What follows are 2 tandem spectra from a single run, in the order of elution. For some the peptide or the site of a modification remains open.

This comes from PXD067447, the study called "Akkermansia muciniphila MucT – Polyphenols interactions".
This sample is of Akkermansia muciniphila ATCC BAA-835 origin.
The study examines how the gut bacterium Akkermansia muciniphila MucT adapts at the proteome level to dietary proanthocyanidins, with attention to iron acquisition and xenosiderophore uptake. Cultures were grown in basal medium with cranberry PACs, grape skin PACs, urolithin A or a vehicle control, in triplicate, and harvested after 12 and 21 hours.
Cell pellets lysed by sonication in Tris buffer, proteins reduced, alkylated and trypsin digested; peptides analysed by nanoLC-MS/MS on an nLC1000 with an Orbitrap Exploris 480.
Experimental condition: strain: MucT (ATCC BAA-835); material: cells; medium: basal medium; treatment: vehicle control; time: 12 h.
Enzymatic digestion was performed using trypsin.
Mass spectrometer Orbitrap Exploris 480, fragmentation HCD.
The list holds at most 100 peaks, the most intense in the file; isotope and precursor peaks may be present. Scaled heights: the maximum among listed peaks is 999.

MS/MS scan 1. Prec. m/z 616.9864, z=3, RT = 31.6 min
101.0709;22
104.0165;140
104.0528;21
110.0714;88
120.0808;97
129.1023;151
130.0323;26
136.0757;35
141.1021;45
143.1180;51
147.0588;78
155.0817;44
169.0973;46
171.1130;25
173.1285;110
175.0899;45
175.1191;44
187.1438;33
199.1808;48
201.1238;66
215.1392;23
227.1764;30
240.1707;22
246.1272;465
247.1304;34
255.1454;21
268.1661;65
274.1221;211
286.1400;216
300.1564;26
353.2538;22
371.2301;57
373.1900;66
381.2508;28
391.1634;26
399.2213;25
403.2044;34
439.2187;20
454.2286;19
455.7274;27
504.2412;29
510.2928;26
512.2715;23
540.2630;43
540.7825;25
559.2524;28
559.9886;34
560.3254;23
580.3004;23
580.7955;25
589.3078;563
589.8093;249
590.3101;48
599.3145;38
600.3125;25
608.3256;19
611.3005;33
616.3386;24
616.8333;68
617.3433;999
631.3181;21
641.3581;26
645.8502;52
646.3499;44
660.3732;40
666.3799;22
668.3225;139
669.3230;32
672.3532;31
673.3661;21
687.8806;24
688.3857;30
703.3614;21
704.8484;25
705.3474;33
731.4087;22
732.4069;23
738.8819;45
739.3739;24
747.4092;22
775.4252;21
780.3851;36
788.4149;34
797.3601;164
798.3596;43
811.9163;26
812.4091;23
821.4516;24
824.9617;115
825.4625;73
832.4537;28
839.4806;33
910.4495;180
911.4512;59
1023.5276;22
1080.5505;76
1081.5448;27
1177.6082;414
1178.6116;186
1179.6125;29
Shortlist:
  C[Propionamide]VVADIPGIIEGAHNNR (confidence 70%)
Fragment ions:
| m/z | ion |
|---|---|
| 589.31 | y11++ |
| 246.13 | a2+ |
| 1177.61 | y11+ |
| 589.81 | y11++ isotope |
| 286.14 | VAD internal |
| 274.12 | b2+ |
| 1178.61 | y11+ isotope |
| 910.45 | y8+ |
| 797.36 | y7+ |
| 668.32 | y6+ |
| 110.07 | imm H |
| 147.06 | a1+ |
| 1080.55 | y10+ |
| 373.19 | b3+ |
| 268.17 | IPG internal |
| 911.45 | y8+ isotope |
| 645.85 | y12++ |
| 143.12 | VA-CO internal |
| 590.31 | y11++ 2nd isotope |
| 199.18 | II-CO internal |
| 738.88 | y14++ |
| 175.12 | y1+ |
| 155.08 | PG internal |
| 646.35 | y12++ isotope |
| 540.26 | y4+ |
| 798.36 | y7+ isotope |
| 247.13 | a2+ isotope |
| 788.41 | y15++ |
| 403.20 | y3+ |
| 611.30 | y5+ |
| 669.32 | y6+ isotope |
| 227.18 | II internal |
| 1179.61 | y11+ 2nd isotope |
| 381.25 | IPGI internal |
| 559.25 | b5+ |
| 455.73 | y8++ |
| 1081.54 | y10+ isotope |
| 300.16 | ADI internal |
| 510.29 | PGIIE internal |
| 171.11 | VA internal |
| 399.22 | VADI internal |
| 540.78 | y10++ |
| 580.80 | y11-NH3++ |
| 512.27 | y9++ |
| 580.30 | y11-H2O++ |
| 1023.53 | y9+ |
| 703.36 | y13++ |

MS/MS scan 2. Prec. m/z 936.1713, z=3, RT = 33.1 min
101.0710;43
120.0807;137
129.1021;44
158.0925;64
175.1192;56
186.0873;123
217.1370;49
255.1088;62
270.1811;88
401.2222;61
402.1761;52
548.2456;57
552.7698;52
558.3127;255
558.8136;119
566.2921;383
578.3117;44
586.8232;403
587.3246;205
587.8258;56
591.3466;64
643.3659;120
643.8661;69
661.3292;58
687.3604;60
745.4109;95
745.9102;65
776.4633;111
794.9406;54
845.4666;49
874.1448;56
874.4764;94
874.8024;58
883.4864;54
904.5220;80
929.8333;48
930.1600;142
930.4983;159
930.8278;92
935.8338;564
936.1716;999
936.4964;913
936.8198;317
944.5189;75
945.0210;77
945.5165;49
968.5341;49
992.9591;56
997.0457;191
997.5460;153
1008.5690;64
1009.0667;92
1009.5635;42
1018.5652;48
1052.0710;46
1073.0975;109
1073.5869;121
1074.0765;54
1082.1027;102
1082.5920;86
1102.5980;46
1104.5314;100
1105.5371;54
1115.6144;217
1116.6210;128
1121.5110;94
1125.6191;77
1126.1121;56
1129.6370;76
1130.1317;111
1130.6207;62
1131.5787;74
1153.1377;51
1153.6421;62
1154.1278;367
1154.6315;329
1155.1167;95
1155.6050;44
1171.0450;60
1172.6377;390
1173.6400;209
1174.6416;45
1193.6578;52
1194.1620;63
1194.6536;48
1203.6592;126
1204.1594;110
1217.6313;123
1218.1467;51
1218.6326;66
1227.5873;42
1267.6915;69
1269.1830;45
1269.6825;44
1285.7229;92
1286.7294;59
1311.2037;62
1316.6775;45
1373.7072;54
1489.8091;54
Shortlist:
  NASFQIEKGEIVGFLGPNGAGKTTTLR isolated at M+1 (confidence 99%)
Calculated mass: 2804.4821 Da | Bond coverage: 18 of 26 | Species: Akkermansia muciniphila | Residues whose order the peaks leave open: N1-A2, S3-F4, G9-E10, G19-A20, G21-K22, T23-L26
Fragment ions:
| m/z | ion |
|---|---|
| 936.17 | p+++ isotope |
| 935.83 | p+++ |
| 586.82 | y12++ |
| 1172.64 | y12+ |
| 558.31 | y11++ |
| 1115.61 | y11+ |
| 1173.64 | y12+ isotope |
| 587.32 | y12++ isotope |
| 930.50 | p-NH3+++ isotope |
| 930.16 | p-NH3+++ |
| 120.08 | imm F |
| 1116.62 | y11+ isotope |
| 186.09 | b2+ |
| 643.37 | y13++ |
| 558.81 | y11++ isotope |
| 776.46 | y7+ |
| 1130.13 | y22++ isotope |
| 1073.10 | y21++ |
| 1104.53 | b10+ |
| 745.41 | y15++ |
| 874.48 | y25+++ isotope |
| 930.83 | p-NH3+++ 2nd isotope |
| 1285.72 | y13+ |
| 1009.07 | y20++ isotope |
| 270.18 | IVG internal |
| 904.52 | y9+ |
| 945.02 | y19++ isotope |
| 1129.64 | y22++ |
| 944.52 | y19++ |
| 643.87 | y13++ isotope |
| 745.91 | y15++ isotope |
| 158.09 | a2+ |
| 1008.57 | y20++ |
| 591.35 | y5+ |
| 1194.16 | y23++ isotope |
| 255.11 | b3-H2O+ |
| 687.36 | b13++ |
| 1286.73 | y13+ isotope |
| 661.33 | b6+ |
| 548.25 | b5+ |
| 587.83 | y12++ 2nd isotope |
| 874.14 | y25+++ |
| 175.12 | y1+ |
| 1489.81 | y15+ |
| 794.94 | y16++ |
| 1105.54 | b10+ isotope |
| 1373.71 | b13+ |
| 402.18 | b4-H2O+ |
| 552.77 | b10++ |
| 1193.66 | y23++ |
| 945.52 | y19++ 2nd isotope |
| 1018.57 | y10+ |
| 929.83 | p-H2O+++ |
| 1194.65 | y23++ 2nd isotope |
| 1316.68 | b12+ |
| 1174.64 | y12+ 2nd isotope |
| 578.31 | y12-NH3++ |
| 101.07 | imm Q |
| 1009.56 | y20++ 2nd isotope |